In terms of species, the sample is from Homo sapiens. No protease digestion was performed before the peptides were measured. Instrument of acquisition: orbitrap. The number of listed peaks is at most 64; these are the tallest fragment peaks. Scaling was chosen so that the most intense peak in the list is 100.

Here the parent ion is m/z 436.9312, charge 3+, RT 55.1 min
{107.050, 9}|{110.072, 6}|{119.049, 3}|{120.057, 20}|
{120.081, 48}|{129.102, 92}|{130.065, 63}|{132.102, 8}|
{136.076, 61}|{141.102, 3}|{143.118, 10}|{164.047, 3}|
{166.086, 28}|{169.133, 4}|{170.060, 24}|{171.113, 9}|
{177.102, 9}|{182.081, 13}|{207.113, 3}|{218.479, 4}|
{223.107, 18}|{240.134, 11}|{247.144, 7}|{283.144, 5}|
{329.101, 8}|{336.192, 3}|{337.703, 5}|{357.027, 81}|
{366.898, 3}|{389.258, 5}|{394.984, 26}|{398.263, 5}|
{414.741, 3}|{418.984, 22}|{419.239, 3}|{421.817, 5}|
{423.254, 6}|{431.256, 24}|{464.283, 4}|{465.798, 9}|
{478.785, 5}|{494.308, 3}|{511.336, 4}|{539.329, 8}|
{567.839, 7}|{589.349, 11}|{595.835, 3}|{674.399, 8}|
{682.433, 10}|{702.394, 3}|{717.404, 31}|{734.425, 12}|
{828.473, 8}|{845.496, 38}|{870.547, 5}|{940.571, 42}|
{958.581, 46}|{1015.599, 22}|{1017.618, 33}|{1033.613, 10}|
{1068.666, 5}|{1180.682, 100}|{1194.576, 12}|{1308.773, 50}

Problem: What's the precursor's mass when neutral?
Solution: Subtract 1.00728 from the m/z and multiply the result by 3: 1307.772 Da.

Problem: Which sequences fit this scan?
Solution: KYARVVQKLGF
Probability: 99%
Also possible: none found

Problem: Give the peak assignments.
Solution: 166.086 [y1] | 223.107 [y2] | 336.192 [y3] | 464.283 [y4] | 1017.618 [y9] | 1180.682 [y10] | 845.496 [b7] | 423.254 [b7²⁺] | 828.473 [b7-NH3] | 414.741 [b7-NH3²⁺] | 478.785 [b8-NH3²⁺] | 1068.666 [b9-H2O] | 431.256 [p-NH3³⁺] | 1308.773 [p] | 120.081 [imm. F] | 136.076 [imm. Y]

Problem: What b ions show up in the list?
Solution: b7.

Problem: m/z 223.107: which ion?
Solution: The ion y2 gives the peak at m/z 223.107; it corresponds to the last 2 residues (GF), charge 1+.

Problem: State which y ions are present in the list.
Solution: y1, y2, y3, y4, y9 and y10.

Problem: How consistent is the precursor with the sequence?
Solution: Error +0.3 ppm vs. calculated m/z 436.9311.